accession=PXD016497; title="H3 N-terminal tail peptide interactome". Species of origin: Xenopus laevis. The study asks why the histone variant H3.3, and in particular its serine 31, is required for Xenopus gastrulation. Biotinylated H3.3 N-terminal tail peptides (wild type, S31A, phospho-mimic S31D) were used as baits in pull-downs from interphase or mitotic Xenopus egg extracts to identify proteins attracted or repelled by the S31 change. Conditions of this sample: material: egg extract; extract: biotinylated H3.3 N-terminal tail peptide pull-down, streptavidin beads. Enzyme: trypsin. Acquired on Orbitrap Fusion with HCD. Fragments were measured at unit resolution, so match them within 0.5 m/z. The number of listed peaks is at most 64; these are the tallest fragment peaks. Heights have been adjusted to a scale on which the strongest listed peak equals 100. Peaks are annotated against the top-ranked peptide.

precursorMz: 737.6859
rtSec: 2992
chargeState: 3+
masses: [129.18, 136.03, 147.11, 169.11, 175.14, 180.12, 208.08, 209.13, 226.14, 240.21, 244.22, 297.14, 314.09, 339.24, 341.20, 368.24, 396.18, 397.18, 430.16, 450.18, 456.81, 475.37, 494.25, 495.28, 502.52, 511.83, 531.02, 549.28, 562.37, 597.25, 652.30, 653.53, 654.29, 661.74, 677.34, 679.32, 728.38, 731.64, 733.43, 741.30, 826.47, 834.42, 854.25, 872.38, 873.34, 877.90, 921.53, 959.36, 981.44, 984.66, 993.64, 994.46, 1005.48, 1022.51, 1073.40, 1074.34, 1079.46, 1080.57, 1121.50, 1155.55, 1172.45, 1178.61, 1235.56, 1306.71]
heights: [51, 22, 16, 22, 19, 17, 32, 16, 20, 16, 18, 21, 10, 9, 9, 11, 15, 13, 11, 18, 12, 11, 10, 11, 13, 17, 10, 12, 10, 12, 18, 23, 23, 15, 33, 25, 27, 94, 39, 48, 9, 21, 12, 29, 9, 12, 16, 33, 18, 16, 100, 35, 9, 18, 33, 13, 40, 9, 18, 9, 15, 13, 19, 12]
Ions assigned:
175.14  y1
450.18  y4
597.25  y5
654.29  y6
741.30  y7
872.38  y8
959.36  y9
1073.40  y10
1172.45  y11
993.64  y18++
226.14  b2
396.18  b7++
208.08  b2-H2O
549.28  b5-NH3
677.34  b6-NH3
1022.51  b9-NH3
731.64  precursor-H2O+++
873.34  y8 13C
1074.34  y10 13C
Proposed peptide: QPPSRQPFTVNSMSGFGMSR
Confidence: 99%
PTMs: none; Molecular formula: C94H147N29O29S2; Cleavages seen: 11 of 19; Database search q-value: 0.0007; Neutral mass: 2210.036 Da